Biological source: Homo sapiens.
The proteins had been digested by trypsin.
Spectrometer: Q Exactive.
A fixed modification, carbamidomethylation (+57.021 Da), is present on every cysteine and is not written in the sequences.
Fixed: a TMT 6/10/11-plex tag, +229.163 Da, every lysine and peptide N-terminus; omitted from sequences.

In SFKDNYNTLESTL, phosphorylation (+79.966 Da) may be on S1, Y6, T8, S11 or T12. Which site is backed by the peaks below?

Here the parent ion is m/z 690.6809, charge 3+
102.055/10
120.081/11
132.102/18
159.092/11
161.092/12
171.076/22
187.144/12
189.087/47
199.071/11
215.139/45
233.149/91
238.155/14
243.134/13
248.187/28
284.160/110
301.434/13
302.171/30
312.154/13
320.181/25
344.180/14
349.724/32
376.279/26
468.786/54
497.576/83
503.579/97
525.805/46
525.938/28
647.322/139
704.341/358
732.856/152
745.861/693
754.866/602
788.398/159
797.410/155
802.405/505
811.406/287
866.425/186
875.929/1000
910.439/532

The site of modification is Y6; the peptide is SFKDNY(+79.97)NTLESTL. b6²⁺ at 647.322 and b7²⁺ at 704.341 will fit Y6 but will not fit T8. The site that agrees with b4²⁺ at 468.786 and b5²⁺ at 525.805 is Y6 and not S1. Y6, not S11, is consistent with b7²⁺ at 704.341, b8²⁺ at 754.866 and b10²⁺ at 875.929.

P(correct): 99%
Interpreted peaks: 132.10 = y1 | 233.15 = y2 | 320.18 = y3 | 468.79 = b4²⁺ | 525.81 = b5²⁺ | 647.32 = b6²⁺ | 704.34 = b7²⁺ | 754.87 = b8²⁺ | 811.41 = b9²⁺ | 875.93 = b10²⁺ | 215.14 = y2-H2O | 302.17 = y3-H2O | 745.86 = b8-H2O²⁺ | 802.41 = b9-H2O²⁺ | 910.44 = b11-H2O²⁺ | 161.09 = internal ST-CO | 171.08 = internal ST-H2O | 189.09 = internal ST | 243.13 = internal LE | 102.06 = imm E | 120.08 = imm F